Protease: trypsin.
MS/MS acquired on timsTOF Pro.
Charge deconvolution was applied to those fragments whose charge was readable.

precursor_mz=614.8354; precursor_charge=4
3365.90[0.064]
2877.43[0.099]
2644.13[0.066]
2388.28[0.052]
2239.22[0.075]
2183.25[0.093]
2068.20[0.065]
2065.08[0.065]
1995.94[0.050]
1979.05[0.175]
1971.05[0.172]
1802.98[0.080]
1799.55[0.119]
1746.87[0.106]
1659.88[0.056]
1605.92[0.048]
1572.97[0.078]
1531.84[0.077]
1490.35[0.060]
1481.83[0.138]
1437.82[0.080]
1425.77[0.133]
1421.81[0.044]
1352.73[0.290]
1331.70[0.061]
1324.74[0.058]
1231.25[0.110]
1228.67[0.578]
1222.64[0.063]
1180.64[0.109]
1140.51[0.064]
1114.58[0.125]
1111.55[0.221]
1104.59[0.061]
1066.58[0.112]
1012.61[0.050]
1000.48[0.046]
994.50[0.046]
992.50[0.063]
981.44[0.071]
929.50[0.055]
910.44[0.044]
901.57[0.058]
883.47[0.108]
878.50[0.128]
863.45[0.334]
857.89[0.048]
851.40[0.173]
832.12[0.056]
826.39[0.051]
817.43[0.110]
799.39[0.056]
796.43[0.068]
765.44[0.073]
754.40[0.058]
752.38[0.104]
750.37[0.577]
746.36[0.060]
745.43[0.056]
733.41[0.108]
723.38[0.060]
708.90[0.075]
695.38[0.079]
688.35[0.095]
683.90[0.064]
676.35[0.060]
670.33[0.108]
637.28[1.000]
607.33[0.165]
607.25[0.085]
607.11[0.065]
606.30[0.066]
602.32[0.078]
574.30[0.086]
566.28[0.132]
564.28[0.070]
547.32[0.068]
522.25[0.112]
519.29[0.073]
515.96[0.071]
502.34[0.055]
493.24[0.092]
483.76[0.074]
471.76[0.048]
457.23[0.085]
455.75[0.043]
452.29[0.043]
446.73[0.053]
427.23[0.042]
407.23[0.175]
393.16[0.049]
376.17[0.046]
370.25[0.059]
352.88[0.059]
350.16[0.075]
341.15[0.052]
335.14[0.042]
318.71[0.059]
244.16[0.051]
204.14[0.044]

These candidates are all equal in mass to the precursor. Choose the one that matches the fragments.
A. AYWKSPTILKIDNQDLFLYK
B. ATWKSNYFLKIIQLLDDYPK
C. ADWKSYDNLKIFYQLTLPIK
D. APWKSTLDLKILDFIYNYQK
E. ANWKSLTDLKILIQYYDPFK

B, which is ATWKSNYFLKIIQLLDDYPK.

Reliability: 99%
Annotation: y5 at 637.28 | y6 at 750.37 | y7 at 863.45 | b11 at 1352.73 | b9 at 1111.55 | y3 at 407.23 | b7 at 851.40 | y4 at 522.25 | b12^2 at 733.41 | b6-H2O at 670.33 | b6 at 688.35 | int KSNY at 493.24 | b5 at 574.30 | int LLDD at 457.23 | b8-NH3 at 981.44 | y9 at 1104.59 | a11 at 1324.74 | int FLKI at 502.34 | y2 at 244.16 | y13 at 1605.92